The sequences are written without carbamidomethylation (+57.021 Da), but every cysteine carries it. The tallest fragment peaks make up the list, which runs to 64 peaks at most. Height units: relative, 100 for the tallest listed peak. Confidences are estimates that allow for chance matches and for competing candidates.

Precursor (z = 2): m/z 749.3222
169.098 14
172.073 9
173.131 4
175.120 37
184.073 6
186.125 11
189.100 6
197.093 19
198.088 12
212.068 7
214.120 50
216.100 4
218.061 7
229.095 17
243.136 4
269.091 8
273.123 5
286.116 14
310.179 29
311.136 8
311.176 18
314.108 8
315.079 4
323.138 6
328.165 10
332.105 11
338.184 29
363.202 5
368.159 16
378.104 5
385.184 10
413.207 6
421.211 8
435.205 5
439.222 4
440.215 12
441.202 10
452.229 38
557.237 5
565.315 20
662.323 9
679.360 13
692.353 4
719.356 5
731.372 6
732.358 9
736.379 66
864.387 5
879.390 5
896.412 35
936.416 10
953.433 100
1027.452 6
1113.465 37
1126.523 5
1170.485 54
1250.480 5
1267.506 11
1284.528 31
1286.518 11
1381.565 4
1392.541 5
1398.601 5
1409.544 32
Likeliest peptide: VNNGCGCGNLNYR (prob. 0.99)
Elemental formula: C58H92N22O21S2 | Monoisotopic mass: 1496.6249 Da | Mass error: +3.3 ppm | Share of listed intensity explained: 69% | Cleavages seen: 11 of 12 | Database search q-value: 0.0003 | Observed mass: 1496.630 Da
Labelled peaks:
175.12  y1+
338.18  y2+
452.23  y3+
565.32  y4+
679.36  y5+
736.38  y6+
896.41  y7+
953.43  y8+
1113.47  y9+
557.24  y9++
1170.49  y10+
1284.53  y11+
214.12  b2+
328.17  b3+
385.18  b4+
435.21  y3-NH3+
719.36  y6-NH3+
879.39  y7-NH3+
1267.51  y11-NH3+
197.09  b2-NH3+
311.14  b3-NH3+
368.16  b4-NH3+
186.13  a2+
172.07  int NG
218.06  int GC
229.10  int NN
286.12  int NNG
332.11  int NGC

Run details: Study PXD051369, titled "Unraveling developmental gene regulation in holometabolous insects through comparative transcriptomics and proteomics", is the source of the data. Sample: Bombyx mori. Recorded for this sample: material: whole animal; time: egg, freshly laid (white); stage: egg. Proteins were subjected to digestion with trypsin. MS/MS on Orbitrap Exploris 480, fragmentation by HCD.